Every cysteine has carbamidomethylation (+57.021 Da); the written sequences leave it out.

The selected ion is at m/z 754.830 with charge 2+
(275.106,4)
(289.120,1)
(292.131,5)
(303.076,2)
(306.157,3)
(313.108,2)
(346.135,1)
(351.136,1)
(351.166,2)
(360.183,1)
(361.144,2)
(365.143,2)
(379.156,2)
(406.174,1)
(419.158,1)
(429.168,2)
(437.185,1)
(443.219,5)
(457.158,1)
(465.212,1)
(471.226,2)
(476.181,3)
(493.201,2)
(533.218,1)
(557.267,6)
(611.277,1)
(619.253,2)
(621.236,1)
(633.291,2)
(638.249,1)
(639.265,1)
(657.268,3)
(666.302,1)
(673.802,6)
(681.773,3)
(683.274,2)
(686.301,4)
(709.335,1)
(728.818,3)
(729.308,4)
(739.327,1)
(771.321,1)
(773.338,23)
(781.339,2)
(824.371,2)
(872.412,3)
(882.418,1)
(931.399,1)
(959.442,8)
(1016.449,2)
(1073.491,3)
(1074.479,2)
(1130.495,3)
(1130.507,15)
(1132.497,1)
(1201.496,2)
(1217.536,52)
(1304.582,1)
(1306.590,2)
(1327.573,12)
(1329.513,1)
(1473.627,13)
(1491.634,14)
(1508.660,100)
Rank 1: YQSGGGSVSENHMR
Estimated confidence: very high
Alternative assignments: none
Monoisotopic mass: 1507.6474 Da
Matched intensity: 70%
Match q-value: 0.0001
Precursor neutral mass: 1507.645 Da
Order not shown by the fragments: Y1-Q2, M13-R14
Annotated peaks: y2 at 306.16 | y3 at 443.22 | y4 at 557.27 | y5 at 686.30 | y6 at 773.34 | y7 at 872.41 | y8 at 959.44 | y9 at 1016.45 | y10 at 1073.49 | y11 at 1130.50 | y12 at 1217.54 | b2 at 292.13 | b3 at 379.16 | b5 at 493.20 | y8-H2O++ at 471.23 | y13-H2O at 1327.57 | b2-NH3 at 275.11 | b3-H2O at 361.14 | b4-NH3 at 419.16 | b5-NH3 at 476.18 | b7-H2O at 619.25 | a3 at 351.17 | a5 at 465.21 | parent at 1508.66

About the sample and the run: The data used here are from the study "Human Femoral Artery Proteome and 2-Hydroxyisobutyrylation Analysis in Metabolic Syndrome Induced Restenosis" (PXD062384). In terms of species, the sample is from Homo sapiens. The digest was prepared with trypsin. Tandem mass spectra were obtained on timsTOF Pro. Fragment peaks have been charge-reduced to 1+ wherever their charge could be determined.